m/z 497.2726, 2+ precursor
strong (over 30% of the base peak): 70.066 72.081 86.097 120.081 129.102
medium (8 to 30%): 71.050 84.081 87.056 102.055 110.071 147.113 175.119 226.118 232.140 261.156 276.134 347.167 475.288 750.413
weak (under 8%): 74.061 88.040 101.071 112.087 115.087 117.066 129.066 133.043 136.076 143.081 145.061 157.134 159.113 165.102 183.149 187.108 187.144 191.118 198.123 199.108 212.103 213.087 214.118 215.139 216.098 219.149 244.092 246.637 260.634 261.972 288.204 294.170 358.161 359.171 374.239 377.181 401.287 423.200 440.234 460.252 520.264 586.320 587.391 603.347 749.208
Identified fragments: 72.081 immonium V | 74.061 immonium T | 84.081 immonium K-NH3 | 86.097 immonium L/I | 87.056 immonium N | 101.071 immonium Q | 117.066 a2 | 120.081 immonium F | 129.102 y1-H2O | 145.061 b2 | 147.113 y1 | 159.113 int SV-CO | 187.108 int SV | 187.144 int TI-CO | 215.139 int TI | 226.118 b3-H2O | 261.156 y2 | 276.134 int FQ | 359.171 int FQT-H2O | 374.239 y3 | 377.181 int FQT | 460.252 y8-NH3^2+ | 475.288 y4 | 586.320 y5-NH3 | 603.347 y5 | 750.413 y6
First choice: GSVFQTINK (confident)
PTMs: none
Formula: C44H72N12O14
Calculated mass: 992.5291 Da
Error: +1.6 ppm
Explained intensity: 62%
Cleavages seen: 7 of 8

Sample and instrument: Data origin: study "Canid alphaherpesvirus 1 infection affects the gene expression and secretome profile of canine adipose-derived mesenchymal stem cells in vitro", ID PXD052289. The biological material was derived from Canis lupus familiaris. The sample: material: secretome (conditioned medium) of adipose-derived mesenchymal stem cells; medium: DMEM low glucose. Proteolytic enzyme: trypsin. Instrument used: Q Exactive Plus.